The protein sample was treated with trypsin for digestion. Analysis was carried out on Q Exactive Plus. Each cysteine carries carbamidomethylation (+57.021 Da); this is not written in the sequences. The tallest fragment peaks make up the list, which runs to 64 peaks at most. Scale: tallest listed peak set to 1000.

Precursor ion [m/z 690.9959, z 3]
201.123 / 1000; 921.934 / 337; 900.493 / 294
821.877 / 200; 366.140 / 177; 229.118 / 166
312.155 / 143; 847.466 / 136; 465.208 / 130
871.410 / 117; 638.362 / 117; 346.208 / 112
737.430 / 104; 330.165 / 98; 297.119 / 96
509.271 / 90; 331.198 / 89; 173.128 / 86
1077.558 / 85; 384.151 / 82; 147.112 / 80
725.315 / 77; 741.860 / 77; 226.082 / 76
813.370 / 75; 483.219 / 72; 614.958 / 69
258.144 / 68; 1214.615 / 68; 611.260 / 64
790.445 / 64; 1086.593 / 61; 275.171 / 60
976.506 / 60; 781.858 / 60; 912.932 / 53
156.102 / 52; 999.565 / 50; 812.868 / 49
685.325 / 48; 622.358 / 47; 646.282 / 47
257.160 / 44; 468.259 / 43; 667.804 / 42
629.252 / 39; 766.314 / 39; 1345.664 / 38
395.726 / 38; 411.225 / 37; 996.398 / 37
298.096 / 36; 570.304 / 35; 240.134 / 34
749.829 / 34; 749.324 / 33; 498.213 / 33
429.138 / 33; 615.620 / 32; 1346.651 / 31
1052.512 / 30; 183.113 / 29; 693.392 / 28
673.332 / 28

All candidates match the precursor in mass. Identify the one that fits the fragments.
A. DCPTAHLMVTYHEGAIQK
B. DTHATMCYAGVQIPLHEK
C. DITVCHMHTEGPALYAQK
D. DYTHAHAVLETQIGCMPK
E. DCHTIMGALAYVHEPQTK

DITVCHMHTEGPALYAQK, listed as C. How many b and y ions does each candidate match? 2 for A, 1 for B, 22 for C, 2 for D and 1 for E.

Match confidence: 99%
Explained peaks: 147.112 y1; 275.171 y2; 346.208 y3; 509.271 y4; 622.358 y5; 693.392 y6; 790.445 y7; 395.726 y7²⁺; 847.466 y8; 976.506 y9; 1077.558 y10; 1214.615 y11; 1345.664 y12; 673.332 y12²⁺; 741.860 y13²⁺; 821.877 y14²⁺; 871.410 y15²⁺; 921.934 y16²⁺; 614.958 y16³⁺; 229.118 b2; 330.165 b3; 725.315 b13²⁺; 781.858 b14²⁺; 257.160 y2-H2O; 258.144 y2-NH3; 812.868 y14-H2O²⁺; 813.370 y14-NH3²⁺; 912.932 y16-H2O²⁺; 312.155 b3-H2O; 411.225 b4-H2O; 201.123 a2; 685.325 prec-NH3³⁺; 298.096 internal CH; 429.138 internal CHM; 498.213 internal TVCH